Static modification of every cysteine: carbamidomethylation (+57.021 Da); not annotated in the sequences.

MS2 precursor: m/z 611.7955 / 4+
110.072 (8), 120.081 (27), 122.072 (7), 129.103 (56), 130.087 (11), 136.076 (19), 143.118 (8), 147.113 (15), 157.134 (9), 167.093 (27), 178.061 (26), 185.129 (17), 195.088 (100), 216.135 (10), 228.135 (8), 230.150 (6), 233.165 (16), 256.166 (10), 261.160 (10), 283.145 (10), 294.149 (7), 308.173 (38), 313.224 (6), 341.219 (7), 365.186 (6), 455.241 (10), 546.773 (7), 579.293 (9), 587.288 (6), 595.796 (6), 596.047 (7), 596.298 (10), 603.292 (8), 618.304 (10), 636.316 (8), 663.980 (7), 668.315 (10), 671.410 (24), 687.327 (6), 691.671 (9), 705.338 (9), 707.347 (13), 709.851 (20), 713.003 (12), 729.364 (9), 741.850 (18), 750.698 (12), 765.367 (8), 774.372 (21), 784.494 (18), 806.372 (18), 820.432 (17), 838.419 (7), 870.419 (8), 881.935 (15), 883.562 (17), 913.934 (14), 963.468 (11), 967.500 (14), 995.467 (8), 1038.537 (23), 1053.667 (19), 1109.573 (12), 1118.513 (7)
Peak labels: 110.07 (immonium H), 120.08 (immonium F), 129.10 (y1-H2O), 130.09 (y1-NH3), 136.08 (immonium Y), 147.11 (y1), 167.09 (a2), 195.09 (b2), 216.14 (int(SK)), 230.15 (y2-CH4SO), 233.17 (int(LF-CO)), 261.16 (int(LF)), 294.15 (y2), 308.17 (b3), 365.19 (y3), 455.24 (b4), 546.77 (y9++), 595.80 (precursor-CH4SO++++), 596.05 (precursor-CH4SO++++ iso1), 596.30 (precursor-CH4SO++++ iso2), 603.29 (b10-H2O++), 618.30 (b5), 636.32 (y11-CH4SO++), 663.98 (y16+++), 668.32 (y11++), 687.33 (b6-H2O), 705.34 (b6), 709.85 (y12-CH4SO++), 713.00 (y17+++), 741.85 (y12++), 750.70 (y18+++), 774.37 (y13-CH4SO++), 806.37 (y13++), 838.42 (y14-CH4SO++), 870.42 (y14++), 881.94 (y15-CH4SO++), 913.93 (y15++), 963.47 (y16-CH4SO++), 995.47 (y16++)
Possible sequences: {"GHLFYSKEFNEAERLEEAM[Oxidation]K": "99%"}
PTMs: oxidation on M19; Theoretical neutral mass: 2443.1478 Da; Bonds covered: 12 of 19; Measured neutral mass: 2443.153 Da; Residues whose order the peaks leave open: G1-H2, N10-E11, A12-E17

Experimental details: Derived from Borreliella burgdorferi. Sample conditions: run type: fraction series; strain: B31-5A4; extract: total proteome, high pH reversed-phase fractionation; fraction: fraction 2.